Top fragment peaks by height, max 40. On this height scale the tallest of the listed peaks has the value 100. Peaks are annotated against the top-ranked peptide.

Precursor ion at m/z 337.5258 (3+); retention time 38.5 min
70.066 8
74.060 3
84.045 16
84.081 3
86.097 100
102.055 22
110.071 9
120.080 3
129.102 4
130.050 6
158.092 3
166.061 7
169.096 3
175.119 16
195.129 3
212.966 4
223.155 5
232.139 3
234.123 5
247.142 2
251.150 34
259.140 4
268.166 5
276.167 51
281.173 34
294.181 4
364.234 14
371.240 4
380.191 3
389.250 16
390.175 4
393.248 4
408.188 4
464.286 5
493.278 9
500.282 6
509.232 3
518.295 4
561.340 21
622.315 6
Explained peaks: 175.119 is y1 +R | 276.167 is y2 +T | 389.250 is y3 +L | 195.129 is y3 2+ | 518.295 is y4 +E | 251.150 is b2 +IH | 364.234 is b3 +L | 493.278 is b4 +E | 247.142 is b4 2+ | 622.315 is b5 +E | 158.092 is y1-NH3 | 259.140 is y2-NH3 | 371.240 is y3-H2O | 500.282 is y4-H2O | 223.155 is a2 | 380.191 is internal HLE | 509.232 is internal HLEE | 74.060 is T immonium | 84.045 is E-H2O immonium | 86.097 is L/I immonium | 102.055 is E immonium | 110.071 is H immonium
Peptide call: IHLEELTR (very high, 99%)
PTMs: none | Chemical formula: C44H75N13O14 | Mass error: -0.1 ppm | Cleavages seen: 6 of 7 | From protein: Xaa-Pro dipeptidase (PEPD, A0AAA9U062) | Residues: 382-389 | Neutral mass: 1009.556 Da | Stretches of unproven order: I1-H2

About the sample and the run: The sample was obtained from Bos taurus. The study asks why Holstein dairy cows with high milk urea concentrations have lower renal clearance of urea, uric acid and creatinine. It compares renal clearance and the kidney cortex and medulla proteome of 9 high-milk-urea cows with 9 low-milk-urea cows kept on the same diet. The sample: strain: German Holstein; material: kidney cortex and medulla; medium: total mixed ration, 15% crude protein. Digestion protease: trypsin. What were the spectra measured on? Q Exactive HF.